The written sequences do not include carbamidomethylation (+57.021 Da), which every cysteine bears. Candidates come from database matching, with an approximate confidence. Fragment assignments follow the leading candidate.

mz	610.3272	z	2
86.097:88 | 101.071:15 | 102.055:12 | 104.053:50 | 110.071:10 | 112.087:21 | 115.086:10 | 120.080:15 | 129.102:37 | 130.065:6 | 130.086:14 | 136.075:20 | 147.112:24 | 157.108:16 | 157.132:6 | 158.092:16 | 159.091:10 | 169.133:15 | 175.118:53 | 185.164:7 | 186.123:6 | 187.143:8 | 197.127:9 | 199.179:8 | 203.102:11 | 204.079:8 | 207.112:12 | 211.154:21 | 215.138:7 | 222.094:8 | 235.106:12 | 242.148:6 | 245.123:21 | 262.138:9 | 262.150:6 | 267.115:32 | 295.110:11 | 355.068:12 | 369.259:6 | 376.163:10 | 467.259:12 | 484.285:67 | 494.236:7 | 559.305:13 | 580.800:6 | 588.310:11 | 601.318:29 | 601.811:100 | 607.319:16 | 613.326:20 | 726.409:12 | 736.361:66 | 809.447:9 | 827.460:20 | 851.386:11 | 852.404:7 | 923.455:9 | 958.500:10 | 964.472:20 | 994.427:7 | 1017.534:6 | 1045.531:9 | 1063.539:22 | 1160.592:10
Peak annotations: [(86.097, "immonium L/I"), (102.055, "immonium E"), (104.053, "immonium M"), (112.087, "immonium R-NH3"), (157.108, "y1-H2O+"), (158.092, "y1-NH3+"), (175.118, "y1+"), (187.143, "internal-LT-CO"), (197.127, "internal-LT-H2O"), (215.138, "internal-LT"), (245.123, "y2-NH3+"), (262.150, "y2+"), (369.259, "b3+"), (376.163, "y3-NH3+"), (467.259, "b4-NH3+"), (484.285, "b4+"), (494.236, "y4+"), (601.318, "p-H2O++"), (601.811, "p-NH3++"), (607.319, "y5+"), (613.326, "b5+"), (726.409, "b6+"), (736.361, "y6+"), (809.447, "b7-H2O+"), (827.460, "b7+"), (851.386, "y7+"), (958.500, "b8+"), (964.472, "y8+"), (1017.534, "a9+"), (1045.531, "b9+"), (1063.539, "y9+")]
ID: RVLDELTMSR
Match confidence: 0.99
PTMs: none
Theoretical neutral mass: 1218.6391 Da
Mass error: +0.6 ppm
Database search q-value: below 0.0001
Protein: Keratin, type I cytoskeletal 13-like (LOC115575999, A0A671WEC4)
Measured neutral mass: 1218.640 Da

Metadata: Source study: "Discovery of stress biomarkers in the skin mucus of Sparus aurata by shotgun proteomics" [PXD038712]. Sample origin: Sparus aurata. Recorded for this sample: material: skin mucus; treatment: hypoxia. The proteins were cleaved with trypsin. Measured on Q Exactive.